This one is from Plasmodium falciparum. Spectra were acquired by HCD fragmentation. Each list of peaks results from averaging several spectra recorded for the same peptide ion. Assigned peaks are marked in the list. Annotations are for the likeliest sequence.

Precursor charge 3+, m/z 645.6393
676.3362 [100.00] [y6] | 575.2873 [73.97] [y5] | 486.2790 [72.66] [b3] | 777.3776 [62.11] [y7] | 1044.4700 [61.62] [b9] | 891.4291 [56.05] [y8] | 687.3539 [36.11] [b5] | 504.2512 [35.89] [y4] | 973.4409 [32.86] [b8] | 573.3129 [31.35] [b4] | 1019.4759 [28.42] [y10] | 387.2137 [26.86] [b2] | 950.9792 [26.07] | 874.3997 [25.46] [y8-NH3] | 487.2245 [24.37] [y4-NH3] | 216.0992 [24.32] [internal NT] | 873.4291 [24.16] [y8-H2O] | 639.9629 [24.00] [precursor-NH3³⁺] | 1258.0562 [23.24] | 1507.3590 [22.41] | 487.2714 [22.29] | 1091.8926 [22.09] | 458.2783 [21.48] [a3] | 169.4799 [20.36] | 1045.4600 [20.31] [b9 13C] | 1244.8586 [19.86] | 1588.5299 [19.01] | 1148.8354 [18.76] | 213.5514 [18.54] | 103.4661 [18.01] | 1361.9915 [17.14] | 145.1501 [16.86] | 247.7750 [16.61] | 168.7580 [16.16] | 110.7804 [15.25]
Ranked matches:
1) [iTRAQ4plex]-QNVSNNDGANTTATNNR 0.99
Elemental formula: C71[13C]3H123N28[15N]O32
Calculated monoisotopic mass: 1933.8960 Da
Intensity explained: 71%
Bond coverage: 11 of 16
Residues whose order the peaks leave open: Q1-N2, N6-D7, T14-R17